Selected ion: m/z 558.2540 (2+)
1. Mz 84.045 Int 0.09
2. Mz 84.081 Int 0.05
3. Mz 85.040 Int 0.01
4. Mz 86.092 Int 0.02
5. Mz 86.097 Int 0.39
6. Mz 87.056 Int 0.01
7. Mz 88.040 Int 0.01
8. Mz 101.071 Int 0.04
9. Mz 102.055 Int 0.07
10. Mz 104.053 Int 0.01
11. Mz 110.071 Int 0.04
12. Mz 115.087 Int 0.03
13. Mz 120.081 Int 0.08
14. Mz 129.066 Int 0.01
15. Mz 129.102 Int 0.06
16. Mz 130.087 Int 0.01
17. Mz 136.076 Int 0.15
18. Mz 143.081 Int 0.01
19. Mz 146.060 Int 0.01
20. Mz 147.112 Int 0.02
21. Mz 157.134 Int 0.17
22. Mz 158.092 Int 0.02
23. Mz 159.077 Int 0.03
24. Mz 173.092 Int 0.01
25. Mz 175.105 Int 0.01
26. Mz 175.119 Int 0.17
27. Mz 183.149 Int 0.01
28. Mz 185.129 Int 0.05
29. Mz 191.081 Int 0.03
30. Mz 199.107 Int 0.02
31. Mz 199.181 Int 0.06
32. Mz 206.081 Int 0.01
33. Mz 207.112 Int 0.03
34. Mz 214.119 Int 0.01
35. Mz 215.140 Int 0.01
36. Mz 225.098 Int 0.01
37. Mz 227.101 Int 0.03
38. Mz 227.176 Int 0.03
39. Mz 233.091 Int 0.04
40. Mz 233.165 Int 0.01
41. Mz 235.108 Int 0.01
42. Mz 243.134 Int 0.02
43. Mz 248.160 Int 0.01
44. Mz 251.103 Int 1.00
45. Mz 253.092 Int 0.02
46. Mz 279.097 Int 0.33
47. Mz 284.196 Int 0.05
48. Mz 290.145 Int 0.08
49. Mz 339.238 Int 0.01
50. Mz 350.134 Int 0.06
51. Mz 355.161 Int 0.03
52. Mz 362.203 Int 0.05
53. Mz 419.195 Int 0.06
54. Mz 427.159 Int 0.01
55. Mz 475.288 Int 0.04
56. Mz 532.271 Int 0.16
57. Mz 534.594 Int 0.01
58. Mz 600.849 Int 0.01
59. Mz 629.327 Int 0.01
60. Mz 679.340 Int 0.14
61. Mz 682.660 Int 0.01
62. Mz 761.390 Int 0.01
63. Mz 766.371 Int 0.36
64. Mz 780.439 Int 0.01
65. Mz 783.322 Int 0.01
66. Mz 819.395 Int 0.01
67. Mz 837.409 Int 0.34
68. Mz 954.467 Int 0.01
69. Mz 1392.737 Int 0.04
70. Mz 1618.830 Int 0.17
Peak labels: 175.119: y1 +R; 290.145: y2 +D; 532.271: y4 +LE; 679.340: y5 +F; 766.371: y6 +S; 837.409: y7 +A; 279.097: b2 +DY; 350.134: b3 +A; 158.092: y1-17; 819.395: y7-18; 88.040: a1; 251.103: a2; 159.077: internal-AS; 207.112: internal-YA-28; 215.140: internal-LE-28; 235.108: internal-YA; 243.134: internal-LE; 84.045: E-18 immonium; 86.097: L/I immonium; 102.055: E immonium; 120.081: F immonium; 136.076: Y immonium
Peptide candidates:
  DYASFLEDR - 99%
Calculated monoisotopic mass: 1114.4931 Da
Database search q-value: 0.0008
Specificity: one end was not made by the enzyme

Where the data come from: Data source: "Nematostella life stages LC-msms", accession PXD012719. The specimen is from Nematostella vectensis. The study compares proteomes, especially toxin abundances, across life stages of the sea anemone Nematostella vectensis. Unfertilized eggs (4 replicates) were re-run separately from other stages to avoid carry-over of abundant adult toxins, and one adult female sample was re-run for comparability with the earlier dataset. Enzyme: trypsin. Measured on Q Exactive. Multiply charged fragments may be listed at their singly charged m/z, since the data were charge-deconvoluted.